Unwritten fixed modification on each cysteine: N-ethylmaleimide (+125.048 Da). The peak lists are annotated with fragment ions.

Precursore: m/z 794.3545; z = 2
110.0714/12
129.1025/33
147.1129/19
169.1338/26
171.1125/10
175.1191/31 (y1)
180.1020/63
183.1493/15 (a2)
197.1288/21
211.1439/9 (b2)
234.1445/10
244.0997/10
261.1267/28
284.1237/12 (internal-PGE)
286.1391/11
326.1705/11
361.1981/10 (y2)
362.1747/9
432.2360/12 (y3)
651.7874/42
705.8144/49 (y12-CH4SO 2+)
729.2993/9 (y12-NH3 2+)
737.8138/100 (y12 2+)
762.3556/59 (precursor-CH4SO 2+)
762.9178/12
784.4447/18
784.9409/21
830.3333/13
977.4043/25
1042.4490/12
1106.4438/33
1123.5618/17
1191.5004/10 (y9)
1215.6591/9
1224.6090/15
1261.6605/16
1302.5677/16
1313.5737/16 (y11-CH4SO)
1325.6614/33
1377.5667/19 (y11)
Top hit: LPGENNCGM[Oxidation]VAWR
Probability: 0.95
Modifications: oxidation on M9
Chemical formula: C67H102N20O21S2
Theoretical neutral mass: 1586.6970 Da
Bonds covered: 6 of 12
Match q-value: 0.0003
Organism: Drosophila melanogaster
Observed mass: 1586.694 Da
Probably co-isolated: IGDPVEFEM[Oxidation]TYDR (2+), giving b2 171.1125, b3 286.1391, y6 830.3333, y7 977.4043, y8 1106.4438, y10 1302.5677

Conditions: Taxonomy: Drosophila melanogaster. The sample: strain: S2R+; material: cells; genotype: control knockdown (lacZ dsRNA). Proteins were digested with trypsin. Instrument: Q Exactive Plus; fragmentation: HCD.